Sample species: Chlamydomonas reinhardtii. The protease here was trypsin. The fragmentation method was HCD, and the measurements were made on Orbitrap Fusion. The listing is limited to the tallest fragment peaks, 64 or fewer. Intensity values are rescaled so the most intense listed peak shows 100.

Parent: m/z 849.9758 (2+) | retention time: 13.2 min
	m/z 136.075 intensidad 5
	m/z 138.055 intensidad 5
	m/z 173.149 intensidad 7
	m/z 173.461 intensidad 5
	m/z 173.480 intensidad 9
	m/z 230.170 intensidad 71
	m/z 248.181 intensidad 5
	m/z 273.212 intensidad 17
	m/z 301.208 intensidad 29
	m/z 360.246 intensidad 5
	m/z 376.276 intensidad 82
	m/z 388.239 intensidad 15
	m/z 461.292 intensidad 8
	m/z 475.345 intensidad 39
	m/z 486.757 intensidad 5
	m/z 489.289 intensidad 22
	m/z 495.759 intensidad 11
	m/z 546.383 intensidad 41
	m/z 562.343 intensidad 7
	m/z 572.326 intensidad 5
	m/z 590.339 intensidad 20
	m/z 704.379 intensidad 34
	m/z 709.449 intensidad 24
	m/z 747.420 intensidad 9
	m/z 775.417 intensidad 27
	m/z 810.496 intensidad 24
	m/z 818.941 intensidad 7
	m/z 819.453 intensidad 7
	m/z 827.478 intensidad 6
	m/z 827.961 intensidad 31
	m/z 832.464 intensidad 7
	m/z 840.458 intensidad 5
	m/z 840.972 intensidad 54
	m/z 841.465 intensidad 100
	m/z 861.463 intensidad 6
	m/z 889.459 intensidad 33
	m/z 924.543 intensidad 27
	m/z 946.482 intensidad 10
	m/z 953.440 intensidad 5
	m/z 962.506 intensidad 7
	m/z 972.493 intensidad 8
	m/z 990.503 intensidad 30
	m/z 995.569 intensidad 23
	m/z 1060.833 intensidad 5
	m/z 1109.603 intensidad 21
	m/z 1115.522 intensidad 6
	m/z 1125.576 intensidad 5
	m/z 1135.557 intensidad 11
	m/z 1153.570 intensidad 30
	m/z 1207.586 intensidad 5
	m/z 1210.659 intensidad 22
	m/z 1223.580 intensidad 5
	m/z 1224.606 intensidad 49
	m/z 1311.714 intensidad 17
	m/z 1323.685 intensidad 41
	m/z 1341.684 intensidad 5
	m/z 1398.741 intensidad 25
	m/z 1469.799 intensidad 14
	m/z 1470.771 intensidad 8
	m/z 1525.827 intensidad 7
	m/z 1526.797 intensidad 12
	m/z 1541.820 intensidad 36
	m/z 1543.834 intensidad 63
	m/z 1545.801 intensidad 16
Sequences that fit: {"(tmt)-ASTTNANTYAVK(tmt)": 0.99}
PTMs: a TMT 6/10/11-plex tag on the N-terminus and a TMT 6/10/11-plex tag on K12 | Elemental formula: C68[13C]8H125N17[15N]2O24 | Monoisotopic mass: 1697.9354 Da | Backbone bonds with an ion: 11 of 11 | Observed mass: 1697.937 Da | Termini: one end was not made by the enzyme
Identified fragments: y1 = 376.276, y2 = 475.345, y3 = 546.383, y4 = 709.449, y5 = 810.496, y6 = 924.543, y7 = 995.569, y9 = 1210.659, y10 = 1311.714, y11 = 1398.741, b1 = 301.208, b2 = 388.239, b3 = 489.289, b4 = 590.339, b5 = 704.379, b6 = 775.417, b7 = 889.459, b8 = 990.503, b9 = 1153.570, b10 = 1224.606, b11 = 1323.685, b4-H2O = 572.326, b8-H2O = 972.493, b9-H2O = 1135.557, b10-NH3 = 1207.586, a1 = 273.212, a2 = 360.246, a3 = 461.292, a4 = 562.343, a6 = 747.420, a7 = 861.463, a8 = 962.506, a9 = 1125.576, precursor-H2O 2+ = 840.972, precursor-NH3 2+ = 841.465, immonium Y = 136.075, whole tag = 230.170